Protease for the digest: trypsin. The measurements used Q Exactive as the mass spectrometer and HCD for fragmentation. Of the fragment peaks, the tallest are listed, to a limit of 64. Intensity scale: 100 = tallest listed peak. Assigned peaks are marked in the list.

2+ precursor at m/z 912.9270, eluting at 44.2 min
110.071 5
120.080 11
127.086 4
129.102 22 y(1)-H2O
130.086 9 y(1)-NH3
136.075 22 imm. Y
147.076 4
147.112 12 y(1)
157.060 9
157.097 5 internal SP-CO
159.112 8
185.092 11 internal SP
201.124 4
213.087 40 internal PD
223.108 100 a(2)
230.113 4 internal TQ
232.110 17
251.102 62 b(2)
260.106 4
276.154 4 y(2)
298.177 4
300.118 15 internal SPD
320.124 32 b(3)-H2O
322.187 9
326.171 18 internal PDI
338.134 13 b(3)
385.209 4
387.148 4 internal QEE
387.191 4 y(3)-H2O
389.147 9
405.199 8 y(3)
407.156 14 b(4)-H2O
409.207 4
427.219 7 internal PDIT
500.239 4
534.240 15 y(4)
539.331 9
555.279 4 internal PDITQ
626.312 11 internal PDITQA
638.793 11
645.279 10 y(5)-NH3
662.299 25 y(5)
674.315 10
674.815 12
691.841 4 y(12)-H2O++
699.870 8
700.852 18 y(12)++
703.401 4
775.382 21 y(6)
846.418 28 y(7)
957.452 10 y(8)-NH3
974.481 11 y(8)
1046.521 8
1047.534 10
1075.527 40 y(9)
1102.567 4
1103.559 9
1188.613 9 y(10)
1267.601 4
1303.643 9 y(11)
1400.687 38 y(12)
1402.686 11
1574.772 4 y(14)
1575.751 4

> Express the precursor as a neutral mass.
1823.839 Da = 2 × (m/z − 1.00728).

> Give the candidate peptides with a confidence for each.
SYSSPDITQAIQEEEK
Posterior probability: 0.99

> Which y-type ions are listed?
y1, y2, y3, y4, y5, y6, y7, y8, y9, y10, y11, y12 and y14.

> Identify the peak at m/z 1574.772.
m/z 1574.772 corresponds to y(14), i.e. the last 14 residues (SSPDITQAIQEEEK), charge 1+.